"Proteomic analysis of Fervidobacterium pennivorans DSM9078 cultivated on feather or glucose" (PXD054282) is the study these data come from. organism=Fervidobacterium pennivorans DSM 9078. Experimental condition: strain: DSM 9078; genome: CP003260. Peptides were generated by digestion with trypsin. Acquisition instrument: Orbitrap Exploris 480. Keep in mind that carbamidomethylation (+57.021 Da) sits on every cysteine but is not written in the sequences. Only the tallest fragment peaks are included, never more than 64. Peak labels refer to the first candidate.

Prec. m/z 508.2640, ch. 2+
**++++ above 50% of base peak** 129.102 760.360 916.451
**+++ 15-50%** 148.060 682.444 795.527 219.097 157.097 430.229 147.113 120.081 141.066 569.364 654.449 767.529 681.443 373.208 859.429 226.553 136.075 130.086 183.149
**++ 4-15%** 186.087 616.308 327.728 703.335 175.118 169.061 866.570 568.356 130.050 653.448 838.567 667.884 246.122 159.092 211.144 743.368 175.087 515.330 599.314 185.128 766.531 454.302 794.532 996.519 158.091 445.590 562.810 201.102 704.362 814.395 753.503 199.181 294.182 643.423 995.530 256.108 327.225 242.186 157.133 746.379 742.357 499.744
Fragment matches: 147.113 y_1, 373.208 y_3, 430.229 y_4, 616.308 y_5, 703.335 y_6, 760.360 y_7, 859.429 y_8, 916.451 y_9, 157.097 b_2, 130.086 y_1-NH3, 742.357 y_7-H2O, 129.102 a_2, 159.092 immonium W
Proposed sequence: VGVGSWGPEK [0.99]
Modified residues: none
Precursor error: +0.0 ppm
Cleavages seen: 8 of 9
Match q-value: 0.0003
Neutral mass: 1014.513 Da
Residues the ladder does not order: P8-E9